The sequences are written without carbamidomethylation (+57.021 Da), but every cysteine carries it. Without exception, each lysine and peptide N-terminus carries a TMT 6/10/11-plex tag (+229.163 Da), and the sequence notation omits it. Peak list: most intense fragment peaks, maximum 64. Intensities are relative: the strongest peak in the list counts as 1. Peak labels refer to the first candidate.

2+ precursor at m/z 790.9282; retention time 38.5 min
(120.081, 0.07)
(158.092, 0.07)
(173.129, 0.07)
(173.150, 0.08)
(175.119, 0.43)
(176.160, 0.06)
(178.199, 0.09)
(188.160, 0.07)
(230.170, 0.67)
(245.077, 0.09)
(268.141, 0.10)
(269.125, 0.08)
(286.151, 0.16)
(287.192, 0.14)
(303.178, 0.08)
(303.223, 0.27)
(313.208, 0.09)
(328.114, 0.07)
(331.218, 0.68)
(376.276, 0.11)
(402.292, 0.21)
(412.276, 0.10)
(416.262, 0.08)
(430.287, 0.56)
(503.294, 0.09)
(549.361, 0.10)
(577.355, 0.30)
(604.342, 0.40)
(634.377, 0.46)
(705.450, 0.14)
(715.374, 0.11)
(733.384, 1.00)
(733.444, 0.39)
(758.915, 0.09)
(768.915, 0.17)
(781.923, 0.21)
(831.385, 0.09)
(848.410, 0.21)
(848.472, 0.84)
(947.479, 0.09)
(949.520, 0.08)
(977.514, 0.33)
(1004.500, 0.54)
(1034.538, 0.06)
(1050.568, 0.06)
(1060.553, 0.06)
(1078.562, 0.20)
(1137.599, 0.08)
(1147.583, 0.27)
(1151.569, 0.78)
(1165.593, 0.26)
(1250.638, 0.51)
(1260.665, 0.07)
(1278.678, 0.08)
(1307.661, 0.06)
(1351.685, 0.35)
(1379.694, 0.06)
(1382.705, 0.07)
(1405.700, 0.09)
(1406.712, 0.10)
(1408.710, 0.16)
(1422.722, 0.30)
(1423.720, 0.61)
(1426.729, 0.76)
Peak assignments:
  175.119 y1 +R
  303.178 y2 +Q
  416.262 y3 +L
  503.294 y4 +S
  604.342 y5 +T
  733.384 y6 +E
  848.410 y7 +D
  947.479 y8 +V
  1004.500 y9 +G
  1151.569 y10 +F
  1250.638 y11 +V
  331.218 b1 +T
  430.287 b2 +V
  577.355 b3 +F
  634.377 b4 +G
  733.444 b5 +V
  848.472 b6 +D
  977.514 b7 +E
  1078.562 b8 +T
  1165.593 b9 +S
  1278.678 b10 +L
  158.092 y1-NH3
  286.151 y2-NH3
  715.374 y6-H2O
  831.385 y7-NH3
  412.276 b2-H2O
  1060.553 b8-H2O
  1147.583 b9-H2O
  1260.665 b10-H2O
  303.223 a1
  402.292 a2
  549.361 a3
  705.450 a5
  949.520 a7
  1050.568 a8
  1137.599 a9
  781.923 p-H2O++
  245.077 int DE
  120.081 immonium F
  230.170 tag ion
Shortlist:
#1 TVFGVDETSLQR (secure, 99%)
Modified residues: only the fixed ones
Mass error: +0.6 ppm
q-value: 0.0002
From protein: Interferon-inducible GTPase 1 (Iigp1, Q9QZ85)
Protein positions: 318-329
Taxon: Mus musculus
Neutral mass: 1579.842 Da

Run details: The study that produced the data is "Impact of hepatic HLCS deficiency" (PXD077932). The sample originates from Mus musculus. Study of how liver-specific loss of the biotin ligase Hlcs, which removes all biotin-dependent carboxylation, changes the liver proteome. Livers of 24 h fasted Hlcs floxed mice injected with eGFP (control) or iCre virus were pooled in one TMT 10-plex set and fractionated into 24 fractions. Sample details: run type: fraction series; material: liver; genotype: Hlcs floxed; time: 24 h fasted; tmt mix: eGFP-injected control and iCre-injected Hlcs liver knockout; fraction: 1. The enzyme used for digestion was trypsin. The measurements used Orbitrap Fusion Lumos as the mass spectrometer and HCD for fragmentation.